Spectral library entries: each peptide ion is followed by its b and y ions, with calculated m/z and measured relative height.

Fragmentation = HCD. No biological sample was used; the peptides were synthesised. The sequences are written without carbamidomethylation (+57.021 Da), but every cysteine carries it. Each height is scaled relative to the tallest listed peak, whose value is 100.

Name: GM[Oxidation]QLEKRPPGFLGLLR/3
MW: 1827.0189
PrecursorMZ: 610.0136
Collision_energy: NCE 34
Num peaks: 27
175.119 29 y1
205.064 28 b2
286.200 1 y5++
288.203 2 y2
333.123 27 b3
401.287 2 y3
430.226 4 b7++
436.771 3 y8++
446.207 4 b4
458.309 18 y4
478.753 1 b8++
485.298 21 y9++
563.348 32 y10++
571.393 10 y5
575.249 1 b5
627.396 89 y11++
691.917 100 y12++
714.377 2 b13++
718.461 4 y6
748.459 96 y13++
770.919 2 b14++
775.482 6 y7
812.488 74 y14++
827.461 1 b15++
859.445 1 b7
872.535 8 y8
969.588 29 y9

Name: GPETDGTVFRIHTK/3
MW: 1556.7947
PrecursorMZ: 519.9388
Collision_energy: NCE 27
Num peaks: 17
147.113 4 y1
155.081 35 b2
248.160 7 y2
284.124 17 b3
385.172 4 b4
385.219 1 y3
450.774 2 y7++
500.199 3 b5
529.809 31 y9++
587.322 37 y10++
637.846 98 y11++
655.828 3 b12++
702.367 100 y12++
706.352 4 b13++
750.894 2 y13++
801.473 3 y6
900.541 1 y7

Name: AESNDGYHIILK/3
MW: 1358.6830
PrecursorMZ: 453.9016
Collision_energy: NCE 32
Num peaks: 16
147.113 100 y1
201.087 79 b2
260.197 65 y2
312.216 9 y5++
373.281 37 y3
393.747 6 y6++
422.258 26 y7++
479.771 24 y8++
486.365 24 y4
536.793 18 y9++
580.309 45 y10++
623.424 45 y5
786.487 13 y6
843.509 34 y7
958.536 33 y8
1072.579 5 y9

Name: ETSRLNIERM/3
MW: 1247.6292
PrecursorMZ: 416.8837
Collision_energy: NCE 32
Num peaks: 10
150.058 12 y1
306.159 46 y2
435.202 100 y3
466.261 10 y7++
509.777 73 y8++
548.286 59 y4
560.301 34 y9++
662.329 23 y5
701.358 4 b6
775.413 7 y6

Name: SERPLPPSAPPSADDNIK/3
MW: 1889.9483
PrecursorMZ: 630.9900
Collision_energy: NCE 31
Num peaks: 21
147.113 8 y1
340.690 4 b6++
374.240 3 y3
389.216 3 b7++
430.211 16 y8++
432.732 12 b8++
468.251 11 b9++
470.236 4 b4
478.738 100 y9++
489.267 3 y4
516.777 8 b10++
583.320 4 b5
675.331 4 y6
680.373 12 b6
762.363 9 y7
837.944 2 y16++
859.416 44 y8
864.457 5 b8
935.495 59 b9
956.468 21 y9
1027.505 2 y10

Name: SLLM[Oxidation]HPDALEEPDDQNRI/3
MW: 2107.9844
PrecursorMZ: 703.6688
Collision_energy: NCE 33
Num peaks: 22
132.102 3 y1
201.123 15 b2
288.203 4 y2
314.207 2 b3
402.246 7 y3
405.694 2 b7++
429.209 69 y7++
441.213 5 b8++
461.243 3 b4
497.755 4 b9++
530.305 19 y4
598.302 13 b5
645.331 29 y5
760.358 34 y6
810.381 7 b7
857.411 100 y7
881.419 22 b8
986.454 13 y8
994.503 18 b9
1115.496 7 y9
1123.545 18 b10
1252.588 9 b11